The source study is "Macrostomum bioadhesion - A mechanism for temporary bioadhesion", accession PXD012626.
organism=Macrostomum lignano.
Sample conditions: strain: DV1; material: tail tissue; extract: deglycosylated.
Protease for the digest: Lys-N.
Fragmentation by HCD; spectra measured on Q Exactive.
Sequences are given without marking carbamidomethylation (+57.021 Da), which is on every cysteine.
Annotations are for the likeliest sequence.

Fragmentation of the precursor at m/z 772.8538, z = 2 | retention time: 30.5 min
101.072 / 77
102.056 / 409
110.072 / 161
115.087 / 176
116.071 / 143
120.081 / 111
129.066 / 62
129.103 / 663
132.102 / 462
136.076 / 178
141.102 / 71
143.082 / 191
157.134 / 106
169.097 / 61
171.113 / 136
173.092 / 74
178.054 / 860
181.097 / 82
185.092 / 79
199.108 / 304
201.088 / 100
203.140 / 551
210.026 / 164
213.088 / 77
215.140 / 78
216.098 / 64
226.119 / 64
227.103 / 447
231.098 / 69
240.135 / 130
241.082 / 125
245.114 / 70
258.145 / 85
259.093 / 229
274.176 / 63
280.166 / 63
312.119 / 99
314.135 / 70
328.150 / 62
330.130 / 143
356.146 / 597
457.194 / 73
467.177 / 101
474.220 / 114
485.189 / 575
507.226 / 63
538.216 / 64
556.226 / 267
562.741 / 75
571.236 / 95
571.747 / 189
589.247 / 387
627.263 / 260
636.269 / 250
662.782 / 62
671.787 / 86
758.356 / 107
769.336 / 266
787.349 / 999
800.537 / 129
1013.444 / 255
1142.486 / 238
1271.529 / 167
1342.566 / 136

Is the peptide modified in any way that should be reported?
The answer is no.

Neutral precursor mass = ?
With 1.00728 as the proton mass, (m/z − 1.00728) × 2 = 1543.693 Da.

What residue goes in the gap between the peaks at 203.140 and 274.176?
The gap comes to 71.036. The residue that fits is alanine (A), residue mass 71.037.

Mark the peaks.
m/z 132.102: y(1)
m/z 203.140: y(2)
m/z 274.176: y(3)
m/z 758.356: y(7)
m/z 258.145: b(2)
m/z 474.220: b(4)
m/z 589.247: b(5)
m/z 787.349: b(7)
m/z 1013.444: b(9)
m/z 507.226: b(9)²⁺
m/z 1142.486: b(10)
m/z 571.747: b(10)²⁺
m/z 1271.529: b(11)
m/z 636.269: b(11)²⁺
m/z 1342.566: b(12)
m/z 671.787: b(12)²⁺
m/z 240.135: b(2)-H2O
m/z 457.194: b(4)-NH3
m/z 571.236: b(5)-H2O
m/z 769.336: b(7)-H2O
m/z 562.741: b(10)-H2O²⁺
m/z 627.263: b(11)-H2O²⁺
m/z 662.782: b(12)-H2O²⁺
m/z 115.087: internal AA-CO
m/z 143.082: internal AA
m/z 171.113: internal PT-CO
m/z 173.092: internal EA-CO
m/z 181.097: internal PT-H2O
m/z 185.092: internal DP-CO
m/z 199.108: internal PT
m/z 201.088: internal EA
m/z 213.088: internal DP
m/z 227.103: internal PE
m/z 231.098: internal ET
m/z 241.082: internal EE-H2O
m/z 259.093: internal EE
m/z 312.119: internal EEA-H2O
m/z 314.135: internal DPT
m/z 328.150: internal TPE
m/z 330.130: internal EEA
m/z 356.146: internal PEE
m/z 485.189: internal PEEE
m/z 556.226: internal PEEEA
m/z 102.056: imm(E)

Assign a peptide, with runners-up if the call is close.
1. KETDDPTPEEEAAL - 0.99

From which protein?
HECT domain-containing protein (A0A1I8HMT7), residues 1141 to 1154; it is shared, with other genes numbering 4.